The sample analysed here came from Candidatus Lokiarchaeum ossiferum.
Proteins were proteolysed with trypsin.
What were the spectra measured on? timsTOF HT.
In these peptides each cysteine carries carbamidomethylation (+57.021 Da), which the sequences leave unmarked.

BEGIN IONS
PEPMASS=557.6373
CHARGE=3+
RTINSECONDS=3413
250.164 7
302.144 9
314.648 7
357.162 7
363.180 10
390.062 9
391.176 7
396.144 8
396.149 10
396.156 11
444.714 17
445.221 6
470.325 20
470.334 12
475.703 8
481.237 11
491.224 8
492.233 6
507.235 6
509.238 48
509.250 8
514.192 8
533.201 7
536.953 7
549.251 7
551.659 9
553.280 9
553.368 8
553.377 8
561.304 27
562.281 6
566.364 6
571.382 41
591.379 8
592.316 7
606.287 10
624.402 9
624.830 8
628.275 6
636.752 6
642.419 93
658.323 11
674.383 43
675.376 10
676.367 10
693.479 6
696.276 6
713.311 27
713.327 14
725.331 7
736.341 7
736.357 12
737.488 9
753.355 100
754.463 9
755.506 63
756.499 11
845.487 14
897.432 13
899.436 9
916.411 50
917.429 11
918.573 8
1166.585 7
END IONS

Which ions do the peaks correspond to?
753.355 [b_6], 642.419 [y_6], 755.506 [y_7], 916.411 [b_7], 509.238 [b_4], 571.382 [y_5], 470.334 [y_4], 396.149 [b_3], 606.287 [b_5], 624.402 [y_6-H2O], 737.488 [y_7-H2O], 491.224 [b_4-H2O], 918.573 [y_8], 553.368 [y_5-H2O], 592.316 [int PFYIA]

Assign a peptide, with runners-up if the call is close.
- EEHIPFYIATPLLK	99%

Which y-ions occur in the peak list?
y4, y5, y6, y7 and y8.

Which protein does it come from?
Ribose 1,5-bisphosphate isomerase (NEF87_003641, A0ABY6HXR0), residues 227 to 240.